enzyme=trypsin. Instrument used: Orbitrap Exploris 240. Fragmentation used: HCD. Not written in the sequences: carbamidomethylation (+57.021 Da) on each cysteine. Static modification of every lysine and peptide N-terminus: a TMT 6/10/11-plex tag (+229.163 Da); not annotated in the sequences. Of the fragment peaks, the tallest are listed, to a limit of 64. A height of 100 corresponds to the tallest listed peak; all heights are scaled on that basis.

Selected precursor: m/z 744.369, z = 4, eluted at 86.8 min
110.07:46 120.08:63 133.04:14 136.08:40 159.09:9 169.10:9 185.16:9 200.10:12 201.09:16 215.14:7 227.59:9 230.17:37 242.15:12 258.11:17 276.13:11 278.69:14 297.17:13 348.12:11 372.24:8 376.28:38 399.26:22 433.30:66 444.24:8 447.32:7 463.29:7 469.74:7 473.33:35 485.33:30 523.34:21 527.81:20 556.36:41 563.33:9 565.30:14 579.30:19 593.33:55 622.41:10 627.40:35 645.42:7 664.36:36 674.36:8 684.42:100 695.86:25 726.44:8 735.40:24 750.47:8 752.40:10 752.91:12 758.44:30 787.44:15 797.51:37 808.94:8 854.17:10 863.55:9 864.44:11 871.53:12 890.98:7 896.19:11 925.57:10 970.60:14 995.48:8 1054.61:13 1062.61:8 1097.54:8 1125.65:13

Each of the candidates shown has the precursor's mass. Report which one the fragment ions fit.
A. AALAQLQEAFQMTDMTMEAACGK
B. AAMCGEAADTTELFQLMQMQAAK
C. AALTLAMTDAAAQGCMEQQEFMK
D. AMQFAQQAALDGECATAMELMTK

A

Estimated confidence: very strong
Marked peaks:
376.28	y1
433.30	y2
593.33	y3
297.17	y3++
664.36	y4
735.40	y5
864.44	y6
995.48	y7
372.24	b2
485.33	b3
556.36	b4
684.42	b5
797.51	b6
925.57	b7
1054.61	b8
1125.65	b9
200.10	internal AQ
201.09	internal EA
242.15	internal QL
258.11	internal QE
276.13	internal FQ
348.12	internal MTD
120.08	imm(F)
133.04	imm(C(cam))
230.17	intact tag